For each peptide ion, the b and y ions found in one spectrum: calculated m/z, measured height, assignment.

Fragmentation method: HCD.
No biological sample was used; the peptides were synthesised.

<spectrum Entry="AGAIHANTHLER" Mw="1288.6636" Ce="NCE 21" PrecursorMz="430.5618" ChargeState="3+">
<mass_to_charge>129.066 175.119 200.103 277.656 304.162 313.187 328.180 385.201 417.246 420.720 437.220 450.246 489.249 493.762 521.283 545.791 554.305 558.283 581.310 609.821 635.326 655.352 736.374 769.395 840.432</mass_to_charge>
<intensity>7 4 14 6 4 5 4 3 19 28 10 7 100 2 1 22 5 2 20 35 2 2 2 3 4</intensity>
<ann>"b2" "y1" "b3" "y4++" "y2" "b4" "y5++" "y6++" "y3" "y7++" "b9++" "b5" "y8++" "b10++" "b6" "y9++" "y4" "b11++" "y10++" "y11++" "b7" "y5" "b8" "y6" "y7"</ann>
</spectrum>

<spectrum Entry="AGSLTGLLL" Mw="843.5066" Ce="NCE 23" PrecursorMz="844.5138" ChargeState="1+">
<mass_to_charge>216.098 245.186 329.182 358.270 415.292 430.230 487.251 516.339 600.335 629.423 713.419 716.455</mass_to_charge>
<intensity>1 3 2 1 3 13 12 16 87 4 100 2</intensity>
<ann>"b3" "y2" "b4" "y3" "y4" "b5" "b6" "y5" "b7" "y6" "b8" "y7"</ann>
</spectrum>

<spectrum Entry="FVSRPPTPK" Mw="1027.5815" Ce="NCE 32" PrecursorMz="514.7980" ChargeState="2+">
<mass_to_charge>147.113 244.166 245.642 247.144 294.169 334.176 342.695 345.213 391.730 393.219 441.264 442.266 490.277 539.319 587.330 684.383 695.420 782.452 785.430 881.520</mass_to_charge>
<intensity>10 66 1 19 2 1 1 1 2 2 6 1 15 15 1 1 4 100 62 20</intensity>
<ann>"y1" "y2" "b4++" "b2" "b5++" "b3" "b6++" "y3" "y7++" "b7++" "y8++" "y4" "b4" "y5" "b5" "b6" "y6" "y7" "b7" "y8"</ann>
</spectrum>

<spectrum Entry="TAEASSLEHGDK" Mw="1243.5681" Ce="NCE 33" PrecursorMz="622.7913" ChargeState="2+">
<mass_to_charge>147.113 173.092 262.140 302.135 319.161 373.172 393.193 436.709 456.220 472.228 536.749 572.267 585.263 660.320 698.347 785.379 789.362 872.411 926.421 943.448 1072.491 1143.528</mass_to_charge>
<intensity>7 100 2 44 14 11 2 7 32 9 25 19 16 2 13 35 2 74 9 66 58 6</intensity>
<ann>"y1" "b2" "y2" "b3" "y3" "b4" "y7++" "y8++" "y4" "y9++" "y10++" "y11++" "y5" "b7" "y6" "y7" "b8" "y8" "b9" "y9" "y10" "y11"</ann>
</spectrum>

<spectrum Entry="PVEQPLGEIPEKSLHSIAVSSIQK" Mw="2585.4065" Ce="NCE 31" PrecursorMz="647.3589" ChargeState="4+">
<mass_to_charge>147.113 197.128 275.171 326.171 388.255 454.230 535.304 541.974 551.282 552.298 562.320 579.668 581.309 635.362 641.690 642.683 661.388 664.366 699.409 711.735 721.388 732.425 763.930 812.457 830.458 845.509 850.430 868.999 871.460 932.541 962.031 963.515 963.520 1067.099 1069.600</mass_to_charge>
<intensity>17 72 13 20 3 50 7 41 11 9 22 11 16 7 13 7 16 17 11 29 12 40 8 100 6 8 52 8 6 13 17 18 18 11 6</intensity>
<ann>"y1" "b2" "y2" "b3" "y3" "b4" "y10++" "y15+++" "b5" "b15+++" "y5" "y16+++" "b16+++" "y12++" "y18+++" "b18+++" "y6" "b6" "y13++" "y20+++" "b7" "y7" "y14++" "y15++" "y23+++" "y8" "b8" "y16++" "b16++" "y9" "y18++" "b9" "b18++" "y20++" "y10"</ann>
</spectrum>

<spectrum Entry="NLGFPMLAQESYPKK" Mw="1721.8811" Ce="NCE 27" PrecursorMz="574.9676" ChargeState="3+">
<mass_to_charge>147.113 228.134 275.208 285.156 372.261 432.224 440.232 475.751 532.293 535.324 597.813 622.356 646.339 660.317 719.874 748.384 751.398 773.401 804.926 879.457 950.494 1063.578 1194.619 1291.672</mass_to_charge>
<intensity>3 22 1 8 10 3 1 2 2 3 3 5 100 1 8 57 5 1 5 9 14 9 3 5</intensity>
<ann>"y1" "b2" "y2" "b3" "y3" "b4" "y7++" "y8++" "y9++" "y4" "y10++" "y5" "y11++" "b6" "y12++" "y13++" "y6" "b7" "y14++" "y7" "y8" "y9" "y10" "y11"</ann>
</spectrum>

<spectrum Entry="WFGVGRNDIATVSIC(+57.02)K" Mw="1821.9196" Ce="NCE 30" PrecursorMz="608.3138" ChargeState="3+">
<mass_to_charge>147.113 307.143 334.155 391.176 420.228 466.722 507.260 606.328 609.307 667.348 707.376 716.882 745.393 778.413 818.927 838.914 1116.558</mass_to_charge>
<intensity>12 24 7 1 6 1 18 9 2 15 14 8 100 12 46 4 4</intensity>
<ann>"y1" "y2" "b2" "b3" "y3" "b8++" "y4" "y5" "b11++" "y12++" "y6" "y13++" "y14++" "y7" "y15++" "b15++" "b10"</ann>
</spectrum>

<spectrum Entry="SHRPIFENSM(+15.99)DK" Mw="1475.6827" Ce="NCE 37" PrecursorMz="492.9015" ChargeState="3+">
<mass_to_charge>147.113 191.103 225.098 239.630 262.140 296.172 369.706 381.199 409.175 434.227 478.252 491.249 496.207 534.765 591.336 610.250 626.803 738.405 739.293 867.447 886.361 981.490 1068.522</mass_to_charge>
<intensity>49 9 71 17 55 58 27 60 17 36 15 35 29 11 100 30 18 35 22 26 15 9 5</intensity>
<ann>"y1" "b3++" "b2" "b4++" "y2" "b5++" "b6++" "b3" "y3" "b7++" "b4" "b8++" "y4" "b9++" "b5" "y5" "y10++" "b6" "y6" "b7" "y7" "b8" "b9"</ann>
</spectrum>

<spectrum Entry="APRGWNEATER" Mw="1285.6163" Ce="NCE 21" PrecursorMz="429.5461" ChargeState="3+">
<mass_to_charge>169.097 175.119 203.108 238.627 284.653 303.148 304.162 341.675 360.170 382.220 405.209 406.196 441.714 476.246 559.771 568.299 605.289 608.297 682.342 719.332 811.385</mass_to_charge>
<intensity>1 9 6 5 4 1 12 11 4 2 100 62 13 91 6 14 30 21 21 4 12</intensity>
<ann>"b2" "y1" "y3++" "y4++" "b5++" "y5++" "y2" "b6++" "y6++" "b4" "y3" "b7++" "b8++" "y4" "y9++" "b5" "y5" "y10++" "b6" "y6" "b7"</ann>
</spectrum>

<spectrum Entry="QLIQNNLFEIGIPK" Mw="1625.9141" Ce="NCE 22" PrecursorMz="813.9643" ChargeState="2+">
<mass_to_charge>147.113 242.150 244.166 357.250 414.271 527.355 636.851 656.398 693.393 749.935 803.466 916.550 1030.593 1144.636</mass_to_charge>
<intensity>6 4 100 11 28 8 26 10 15 5 14 8 10 15</intensity>
<ann>"y1" "b2" "y2" "y3" "y4" "y5" "y11++" "y6" "y12++" "y13++" "y7" "y8" "y9" "y10"</ann>
</spectrum>

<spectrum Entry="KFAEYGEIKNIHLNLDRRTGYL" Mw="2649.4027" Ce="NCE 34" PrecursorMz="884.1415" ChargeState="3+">
<mass_to_charge>276.171 347.208 383.222 476.250 609.336 610.841 639.314 679.370 696.335 735.912 765.437 792.934 825.378 856.981 913.523 978.045 1006.555 1088.087 1152.608 1180.600 1188.127 1261.661</mass_to_charge>
<intensity>21 17 38 10 11 4 8 11 4 5 65 19 8 41 41 19 95 93 43 10 100 43</intensity>
<ann>"b2" "b3" "y6++" "b4" "y5" "y10++" "b5" "y11++" "b6" "y12++" "y6" "y13++" "b7" "y14++" "y15++" "y16++" "y17++" "y18++" "y19++" "b10" "y20++" "y21++"</ann>
</spectrum>

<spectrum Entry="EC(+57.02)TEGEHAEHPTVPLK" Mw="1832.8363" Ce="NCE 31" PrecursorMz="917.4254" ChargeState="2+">
<mass_to_charge>147.113 260.197 290.081 357.250 391.128 456.318 520.171 557.366 564.812 590.720 654.419 657.844 689.770 706.235 722.365 739.304 772.889 787.831 791.477 843.294 844.373 852.904 914.331 920.520 991.557 1043.373 1128.616 1180.432 1277.485 1314.680 1378.533 1443.723 1477.601 1544.770</mass_to_charge>
<intensity>22 12 7 100 2 8 2 3 3 3 25 4 4 2 2 4 4 1 5 9 1 3 9 5 7 17 10 22 2 6 4 2 11 2</intensity>
<ann>"y1" "y2" "b2" "y3" "b3" "y4" "b4" "y5" "y10++" "b10++" "y6" "y12++" "b12++" "b6" "y13++" "b13++" "y14++" "b14++" "y7" "b7" "b15++" "y15++" "b8" "y8" "y9" "b9" "y10" "b10" "b11" "y12" "b12" "y13" "b13" "y14"</ann>
</spectrum>